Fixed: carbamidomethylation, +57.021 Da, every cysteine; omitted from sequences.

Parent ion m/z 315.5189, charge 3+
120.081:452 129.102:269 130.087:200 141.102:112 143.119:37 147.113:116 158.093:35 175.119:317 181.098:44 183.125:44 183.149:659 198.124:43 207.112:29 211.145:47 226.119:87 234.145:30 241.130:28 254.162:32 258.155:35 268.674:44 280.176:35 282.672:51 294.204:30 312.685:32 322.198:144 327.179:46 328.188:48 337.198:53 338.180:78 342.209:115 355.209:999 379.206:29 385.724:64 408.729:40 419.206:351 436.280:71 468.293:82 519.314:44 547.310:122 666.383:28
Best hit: [+26.0157]-RRPQFSK - fairly high
Calculated monoisotopic mass: 943.5352 Da | Matched intensity: 29% | Backbone bonds with an ion: 5 of 6 | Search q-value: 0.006 | Neutral mass: 943.535 Da | Stretches of unproven order: R2-P3
Peak annotations: y1 147.113 | y2 234.145 | b1 183.125 | b3 436.280 | b4++ 282.672 | y1-H2O 129.102 | y1-NH3 130.087 | b2-NH3 322.198 | b4-NH3 547.310 | imm(F) 120.081

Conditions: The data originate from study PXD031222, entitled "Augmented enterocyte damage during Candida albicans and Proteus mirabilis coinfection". The study covers Candida albicans and Proteus mirabilis HI4320. Conditions of this sample: strain: HI4320; medium: KBM cell culture medium; treatment: none (unconditioned medium); time: 5 h. Cleaved with trypsin. Spectra were acquired on Q Exactive HF.